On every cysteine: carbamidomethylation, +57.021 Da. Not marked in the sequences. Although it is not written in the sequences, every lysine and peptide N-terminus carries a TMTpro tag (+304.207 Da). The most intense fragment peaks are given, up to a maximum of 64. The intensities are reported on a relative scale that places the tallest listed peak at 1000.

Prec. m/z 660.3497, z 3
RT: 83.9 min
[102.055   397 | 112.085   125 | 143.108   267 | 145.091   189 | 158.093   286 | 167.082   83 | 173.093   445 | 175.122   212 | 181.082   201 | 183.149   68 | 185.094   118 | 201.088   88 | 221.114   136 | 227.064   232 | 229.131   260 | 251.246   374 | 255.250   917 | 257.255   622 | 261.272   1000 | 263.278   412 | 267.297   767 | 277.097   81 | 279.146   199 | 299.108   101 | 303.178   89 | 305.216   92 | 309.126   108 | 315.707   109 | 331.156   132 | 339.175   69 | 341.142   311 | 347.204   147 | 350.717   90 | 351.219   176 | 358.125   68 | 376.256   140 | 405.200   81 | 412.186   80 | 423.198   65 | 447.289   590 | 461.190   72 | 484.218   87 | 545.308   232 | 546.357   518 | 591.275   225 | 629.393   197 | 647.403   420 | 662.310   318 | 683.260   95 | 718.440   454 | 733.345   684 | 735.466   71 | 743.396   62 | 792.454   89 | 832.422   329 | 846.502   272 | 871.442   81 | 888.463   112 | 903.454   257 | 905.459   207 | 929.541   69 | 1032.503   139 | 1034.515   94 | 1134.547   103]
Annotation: 175.122 is y(1) +R, 347.204 is y(3) +TA, 591.275 is y(5) +ED, 662.310 is y(6) +A, 733.345 is y(7) +A, 832.422 is y(8) +V, 903.454 is y(9) +A, 1032.503 is y(10) +E, 376.256 is b(1) +A, 447.289 is b(2) +A, 546.357 is b(3) +V, 647.403 is b(4) +T, 718.440 is b(5) +A, 846.502 is b(6) +Q, 158.093 is y(1)-NH3, 229.131 is y(2)-NH3, 629.393 is b(4)-H2O, 929.541 is b(7)-H2O, 102.055 is Imm-E, 305.216 is cleaved tag
Top candidate: AAVTAQTEAVAAEDTAR
Confidence in the match: 99%
Next best: none
Modified residues: only the fixed ones
Formula: C76[13C]7H140N22[15N]2O31
Calculated mass: 1978.0292 Da
Precursor neutral mass: 1978.027 Da

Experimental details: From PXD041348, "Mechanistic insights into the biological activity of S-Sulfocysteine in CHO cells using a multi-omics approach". The sample is from Cricetulus griseus. Experimental condition: run type: fraction series; strain: CHO-K1 GS; material: cells; extract: tryptic peptides, high pH reversed-phase fraction; fraction: fraction 1. Peptides were produced with trypsin as the protease. Spectra from timsTOF Pro.